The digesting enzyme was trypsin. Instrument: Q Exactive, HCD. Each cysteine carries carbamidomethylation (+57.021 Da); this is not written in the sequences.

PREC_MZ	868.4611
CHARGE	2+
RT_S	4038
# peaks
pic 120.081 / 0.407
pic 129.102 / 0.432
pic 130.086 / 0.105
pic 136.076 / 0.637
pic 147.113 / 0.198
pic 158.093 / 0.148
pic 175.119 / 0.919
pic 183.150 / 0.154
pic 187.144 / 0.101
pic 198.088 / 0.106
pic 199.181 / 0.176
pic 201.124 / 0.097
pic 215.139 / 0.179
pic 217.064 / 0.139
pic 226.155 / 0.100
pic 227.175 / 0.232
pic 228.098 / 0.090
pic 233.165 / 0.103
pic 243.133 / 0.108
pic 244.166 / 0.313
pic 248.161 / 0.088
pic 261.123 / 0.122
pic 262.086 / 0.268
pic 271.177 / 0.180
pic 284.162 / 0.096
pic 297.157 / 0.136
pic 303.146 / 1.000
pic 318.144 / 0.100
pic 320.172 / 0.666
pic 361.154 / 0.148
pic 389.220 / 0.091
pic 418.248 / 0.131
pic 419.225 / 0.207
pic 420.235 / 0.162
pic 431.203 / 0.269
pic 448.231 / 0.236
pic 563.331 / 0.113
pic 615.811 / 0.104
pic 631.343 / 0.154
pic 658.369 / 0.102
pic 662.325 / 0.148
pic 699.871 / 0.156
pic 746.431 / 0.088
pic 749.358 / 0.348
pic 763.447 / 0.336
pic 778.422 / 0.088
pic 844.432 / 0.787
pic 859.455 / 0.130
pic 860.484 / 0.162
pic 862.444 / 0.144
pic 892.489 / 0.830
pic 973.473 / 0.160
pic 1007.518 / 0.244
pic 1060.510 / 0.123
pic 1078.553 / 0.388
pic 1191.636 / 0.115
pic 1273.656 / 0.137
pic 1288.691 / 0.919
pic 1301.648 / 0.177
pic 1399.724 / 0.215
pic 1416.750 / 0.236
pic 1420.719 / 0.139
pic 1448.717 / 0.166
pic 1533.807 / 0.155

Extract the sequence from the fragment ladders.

A neutral mass of 1734.908 Da follows from the precursor at m/z 868.4611 with charge 2+.

y ions: C-terminus first, starting mass water plus a proton (19.018):
y1 175.119: +156.101 = R
y? 563.331: +388.212 = an unassigned stretch
y? 763.447: +200.116 = maybe L/I + S, or T + V; order not shown
y? 892.489: +129.042 = E
y? 1007.518: +115.029 = D
y? 1078.553: +71.035 = A
y? 1191.636: +113.083 = L/I
y? 1288.691: +97.055 = P
y? 1416.750: +128.059 = Q
End of the y ladder to MH+: 319.16 = maybe R + Y; order not shown

b ions: N-terminus first, starting mass one proton (1.007):
b2 320.172: +319.165 = maybe R + Y; order not shown
b3 448.231: +128.059 = Q
b5 658.369: +210.138 = maybe L/I + P; order not shown
b? 844.432: +186.063 = maybe W, or A + D, or E + G; order not shown
b? 973.473: +129.041 = E
b? 1060.510: +87.037 = S
b? 1301.648: +241.138 = maybe L/I + Q; order not shown
b? 1448.717: +147.069 = F
From the last b ion to the whole peptide (MH+, less water): 269.19 = maybe L/I + R; order not shown

The complement of y 563.331 lies 113.08 from b 1060.510: L/I
The complement of y 563.331 lies 128.06 from b 1301.648: maybe Q, or A + G; order not shown
The complement of y 175.119 lies 113.09 from b 1448.717: L/I

Putting the steps together: [319.165 Da]QPLADESL[128.06 Da]FLR. This is not a full sequence. L = Leu or Ile.

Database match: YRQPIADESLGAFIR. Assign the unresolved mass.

The gap of 319.165 is YR, calculated 319.164.
The gap of 128.06 is GA, calculated 128.059.
Calculated mass 1734.905 Da; observed 1734.908 Da.

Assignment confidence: 99%
Peak assignments:
imm(F): 120.08
imm(Y): 136.08
y1-NH3: 158.09
y1: 175.12
internal-SL: 201.12
y2-NH3: 271.18
b2-NH3: 303.15
b2: 320.17
internal-LGAF: 389.22
y3-NH3: 418.25
a3: 420.24
b3-NH3: 431.20
b3: 448.23
y5: 563.33
b11^2+: 615.81
b5: 658.37
y13-H2O^2+: 699.87
y7: 763.45
y14-NH3^2+: 778.42
b7: 844.43
p-H2O^2+: 859.46
y8: 892.49
b8: 973.47
y9: 1007.52
b9: 1060.51
y10: 1078.55
y11: 1191.64
a12: 1273.66
y12: 1288.69
b12: 1301.65
y13-NH3: 1399.72
y13: 1416.75
a13: 1420.72
b13: 1448.72